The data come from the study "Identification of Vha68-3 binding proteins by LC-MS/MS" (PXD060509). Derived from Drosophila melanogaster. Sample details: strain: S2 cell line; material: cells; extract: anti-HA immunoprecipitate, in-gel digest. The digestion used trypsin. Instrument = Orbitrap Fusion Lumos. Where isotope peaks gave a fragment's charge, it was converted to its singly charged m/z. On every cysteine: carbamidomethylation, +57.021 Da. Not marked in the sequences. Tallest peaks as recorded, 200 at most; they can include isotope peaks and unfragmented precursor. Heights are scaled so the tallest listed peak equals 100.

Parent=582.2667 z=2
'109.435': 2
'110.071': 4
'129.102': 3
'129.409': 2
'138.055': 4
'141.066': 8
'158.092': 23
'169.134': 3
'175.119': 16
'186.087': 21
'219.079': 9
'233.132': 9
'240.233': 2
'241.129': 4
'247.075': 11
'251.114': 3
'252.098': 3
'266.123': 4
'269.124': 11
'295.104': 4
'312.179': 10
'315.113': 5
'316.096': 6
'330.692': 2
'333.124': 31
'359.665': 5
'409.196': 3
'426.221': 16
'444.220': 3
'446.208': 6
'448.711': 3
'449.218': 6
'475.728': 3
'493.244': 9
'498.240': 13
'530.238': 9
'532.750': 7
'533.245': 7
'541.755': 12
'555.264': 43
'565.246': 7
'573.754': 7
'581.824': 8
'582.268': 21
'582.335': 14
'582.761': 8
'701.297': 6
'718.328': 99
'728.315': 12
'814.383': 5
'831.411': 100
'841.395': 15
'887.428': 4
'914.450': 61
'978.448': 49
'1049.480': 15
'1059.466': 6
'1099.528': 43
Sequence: NAM[Oxidation]LYENHR
How sure: near certain
PTMs: oxidation on M3
Cleavages seen: 8 of 8
Source protein: Ciz1 zinc finger protein, isoform A (Ciz1, Q9VT61)
Protein positions: 580-588
Order taken from the database: none
Peak labels: 110.071 is imm H, 158.092 is a2, 175.119 is y1, 186.087 is b2, 219.079 is int(AM[Oxidation]), 269.124 is b3-CH4SO, 312.179 is y2, 315.113 is b3-H2O, 316.096 is b3-NH3, 333.124 is b3, 359.665 is y5²⁺, 409.196 is y3-NH3, 426.221 is y3, 446.208 is b4, 555.264 is y4, 573.754 is p-NH3²⁺, 582.268 is p²⁺, 701.297 is y5-NH3, 718.328 is y5, 814.383 is y6-NH3, 831.411 is y6, 914.450 is y7-CH4SO, 978.448 is y7, 1049.480 is y8